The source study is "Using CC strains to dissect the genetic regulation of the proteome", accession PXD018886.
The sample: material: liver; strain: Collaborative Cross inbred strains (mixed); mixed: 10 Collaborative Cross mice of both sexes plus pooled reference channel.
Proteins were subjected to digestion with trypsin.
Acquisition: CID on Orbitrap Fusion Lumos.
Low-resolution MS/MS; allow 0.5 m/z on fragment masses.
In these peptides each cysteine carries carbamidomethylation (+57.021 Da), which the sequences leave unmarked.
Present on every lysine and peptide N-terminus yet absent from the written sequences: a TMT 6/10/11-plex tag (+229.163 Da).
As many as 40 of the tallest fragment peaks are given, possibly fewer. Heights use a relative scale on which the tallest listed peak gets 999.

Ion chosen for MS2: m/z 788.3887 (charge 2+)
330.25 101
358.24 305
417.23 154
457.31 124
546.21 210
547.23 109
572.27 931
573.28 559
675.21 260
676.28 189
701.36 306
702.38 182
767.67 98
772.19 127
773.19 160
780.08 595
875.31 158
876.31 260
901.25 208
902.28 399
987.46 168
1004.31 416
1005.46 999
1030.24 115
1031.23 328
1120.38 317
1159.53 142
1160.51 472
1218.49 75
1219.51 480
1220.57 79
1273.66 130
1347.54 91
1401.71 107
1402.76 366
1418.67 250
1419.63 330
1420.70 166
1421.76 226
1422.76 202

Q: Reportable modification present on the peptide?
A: Nope.

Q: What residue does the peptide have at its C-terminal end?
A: Arginine, R.

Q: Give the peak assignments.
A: y3 +IER at 417.23, y4 +E at 546.21, y5 +E at 675.21, y7 +AE at 875.31, y8 +E at 1004.31, y10 +VD at 1218.49, b1 +Q at 358.24, b2 +V at 457.31, b3 +D at 572.27, b4 +E at 701.36, b5 +A at 772.19, b6 +E at 901.25, b7 +E at 1030.24, b8 +E at 1159.53, b10 +IE at 1401.71, y8-NH3 at 987.46, a1 at 330.25, b4 M+1 at 702.38

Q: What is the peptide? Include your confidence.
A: QVDEAEEEIER (0.99)

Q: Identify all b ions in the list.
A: b1, b2, b3, b4, b5, b6, b7, b8 and b10.

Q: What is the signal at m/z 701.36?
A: m/z 701.36 is due to b4, that is, the first 4 residues (QVDE), charge 1+.

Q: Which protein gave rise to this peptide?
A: Cingulin (Cgn, P59242), residues 1101 to 1111.

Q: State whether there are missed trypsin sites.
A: No missed sites.